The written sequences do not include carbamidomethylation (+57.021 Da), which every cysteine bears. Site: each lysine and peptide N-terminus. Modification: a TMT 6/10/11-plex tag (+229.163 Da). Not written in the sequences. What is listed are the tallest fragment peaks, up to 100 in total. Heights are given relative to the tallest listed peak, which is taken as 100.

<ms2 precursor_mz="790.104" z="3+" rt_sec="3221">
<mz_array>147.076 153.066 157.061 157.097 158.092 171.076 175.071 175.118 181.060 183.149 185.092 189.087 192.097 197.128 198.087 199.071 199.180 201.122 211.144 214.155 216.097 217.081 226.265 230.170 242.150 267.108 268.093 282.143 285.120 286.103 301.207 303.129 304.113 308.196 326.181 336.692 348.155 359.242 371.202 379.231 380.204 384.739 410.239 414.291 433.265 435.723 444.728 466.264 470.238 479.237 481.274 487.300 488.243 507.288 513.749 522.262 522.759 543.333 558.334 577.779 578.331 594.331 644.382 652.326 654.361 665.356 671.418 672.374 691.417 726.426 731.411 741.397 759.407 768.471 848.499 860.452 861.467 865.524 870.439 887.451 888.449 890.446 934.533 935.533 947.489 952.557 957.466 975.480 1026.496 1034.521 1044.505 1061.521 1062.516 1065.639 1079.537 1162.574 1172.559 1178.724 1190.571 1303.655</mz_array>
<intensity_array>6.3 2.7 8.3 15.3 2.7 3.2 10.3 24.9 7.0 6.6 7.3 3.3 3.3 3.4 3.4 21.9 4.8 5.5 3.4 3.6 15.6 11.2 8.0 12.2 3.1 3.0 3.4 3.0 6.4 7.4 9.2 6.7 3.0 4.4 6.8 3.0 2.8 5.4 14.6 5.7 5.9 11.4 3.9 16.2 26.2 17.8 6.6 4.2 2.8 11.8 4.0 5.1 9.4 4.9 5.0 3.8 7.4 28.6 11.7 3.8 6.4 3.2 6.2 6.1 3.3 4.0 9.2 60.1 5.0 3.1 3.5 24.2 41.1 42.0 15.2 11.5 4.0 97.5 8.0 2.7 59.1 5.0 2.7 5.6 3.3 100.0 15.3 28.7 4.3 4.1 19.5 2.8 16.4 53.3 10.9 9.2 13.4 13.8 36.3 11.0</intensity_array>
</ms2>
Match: ALEESESSQLISPPLAQAIR
How sure: 99%
Other possibilities: -
Modified residues: only the fixed ones | Monoisotopic mass: 2367.2848 Da | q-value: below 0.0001 | Protein match: Lamina-associated polypeptide 2, isoform alpha (TMPO, P42166) | Taxon: Homo sapiens | Neutral mass: 2367.290 Da
Fragment assignments: y9 at 952.557 | y8 at 865.524 | b4 at 672.374 | b6 at 888.449 | y10 at 1065.639 | y7 at 768.471 | b5 at 759.407 | b9 at 1190.571 | b7 at 975.480 | b3 at 543.333 | y8(2+) at 433.265 | y1 at 175.118 | b5-H2O at 741.397 | internal ES-H2O at 199.071 | b8-H2O at 1044.505 | b8 at 1062.516 | b2 at 414.291 | internal SQ at 216.097 | b7-H2O at 957.466 | internal SP-CO at 157.097 | y8-NH3 at 848.499 | y11 at 1178.724 | b9-H2O at 1172.559 | cleaved tag at 230.170 | y5 at 558.334 | a6 at 860.452 | y7(2+) at 384.739 | internal ES at 217.081 | b10 at 1303.655 | internal SS at 175.071 | y6 at 671.418 | b1 at 301.207 | a9 at 1162.574 | internal SS-H2O at 157.061 | b6-H2O at 870.439 | internal SES-H2O at 286.103 | internal SP at 185.092 | internal SSQ at 303.129 | internal PL-CO at 183.149 | internal SSQ-H2O at 285.120 | internal PPLAQA at 578.331 | internal SS-CO at 147.076 | a4 at 644.382 | internal PPLA at 379.231 | y9-NH3 at 935.533 | internal IS at 201.122 | y3 at 359.242 | y4 at 487.300 | internal PPLAQ at 507.288 | internal PPL at 308.196 | a8 at 1034.521 | internal PLAQA at 481.274 | internal PLAQ at 410.239 | internal QL-CO at 214.155 | a5 at 731.411 | internal SQ-H2O at 198.087 | internal PL at 211.144 | internal ES-CO at 189.087 | a7 at 947.489 | b4-H2O at 654.361 | internal QL at 242.150 | internal SES at 304.113 | internal SPP at 282.143 | y1-NH3 at 158.092

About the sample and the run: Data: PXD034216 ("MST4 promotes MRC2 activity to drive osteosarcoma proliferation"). The sample originates from Homo sapiens. Sample details: strain: SaOS-2; material: osteosarcoma cells; tmt mix: MST4 overexpression and empty vector control, three replicates each. The peptides result from digestion with trypsin. Fragmentation was carried out by HCD, with Orbitrap Fusion as the instrument.